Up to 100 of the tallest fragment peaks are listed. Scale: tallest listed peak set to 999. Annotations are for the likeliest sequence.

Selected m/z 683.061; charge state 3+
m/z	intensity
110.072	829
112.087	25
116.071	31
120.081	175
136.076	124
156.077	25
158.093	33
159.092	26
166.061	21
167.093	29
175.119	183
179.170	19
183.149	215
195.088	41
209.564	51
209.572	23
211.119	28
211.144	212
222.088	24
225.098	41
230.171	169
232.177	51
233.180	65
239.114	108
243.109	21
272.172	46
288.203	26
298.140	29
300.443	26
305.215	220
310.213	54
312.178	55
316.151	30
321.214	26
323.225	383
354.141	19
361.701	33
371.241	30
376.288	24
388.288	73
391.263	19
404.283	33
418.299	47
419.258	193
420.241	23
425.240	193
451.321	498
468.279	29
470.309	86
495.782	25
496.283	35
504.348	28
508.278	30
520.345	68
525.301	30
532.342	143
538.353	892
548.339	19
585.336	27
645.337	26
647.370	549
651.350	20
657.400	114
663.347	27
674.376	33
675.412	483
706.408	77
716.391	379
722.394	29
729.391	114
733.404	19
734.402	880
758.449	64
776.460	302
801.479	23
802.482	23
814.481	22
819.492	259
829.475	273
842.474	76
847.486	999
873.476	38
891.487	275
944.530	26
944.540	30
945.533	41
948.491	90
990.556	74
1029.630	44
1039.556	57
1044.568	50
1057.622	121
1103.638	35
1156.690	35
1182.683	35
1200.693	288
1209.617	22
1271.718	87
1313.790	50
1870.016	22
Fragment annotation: 110.07: imm H | 183.15: int(LP-28) | 211.12: int(TH-28) | 211.14: int(LP) | 225.10: int(HS) | 239.11: int(TH) | 298.14: int(LDS-18) | 305.22: whole tag | 310.21: int(PLV) | 316.15: int(LDS) | 354.14: int(DTH) | 391.26: a1 | 419.26: b1 | 425.24: int(PLVD) | 451.32: y1 | 495.78: y6^2+ | 504.35: a2 | 520.35: y2-18 | 532.34: b2 | 538.35: y2 | 647.37: b3 | 657.40: y3-18 | 663.35: int(PLVDTH) | 675.41: y3 | 706.41: a4 | 716.39: b4-18 | 734.40: b4 | 758.45: y4-18 | 776.46: y4 | 819.49: a5 | 829.48: b5-18 | 847.49: b5 | 873.48: y5-18 | 891.49: y5 | 944.54: b6 | 990.56: y6 | 1029.63: a7 | 1057.62: b7 | 1103.64: y7 | 1156.69: b8 | 1182.68: y8-18 | 1200.69: y8 | 1271.72: b9
Rank 1: (tmtpro)-NLDSLPLVDTHSK(tmtpro)
Confidence: 0.99
Chemical formula: C78[13C]14H153N19[15N]4O28
Calculated mass: 2046.1607 Da
Share of listed intensity explained: 76%
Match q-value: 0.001
Source protein: Vimentin (VIM, P08670)
Location: 427-439

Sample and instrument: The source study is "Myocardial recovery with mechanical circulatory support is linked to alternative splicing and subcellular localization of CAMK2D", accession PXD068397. Taxonomy: Homo sapiens. The digesting enzyme was trypsin. What were the spectra measured on? Q Exactive HF-X. Peaks come from MaxQuant's processed lists, in which most multiply charged fragments are given as 1+.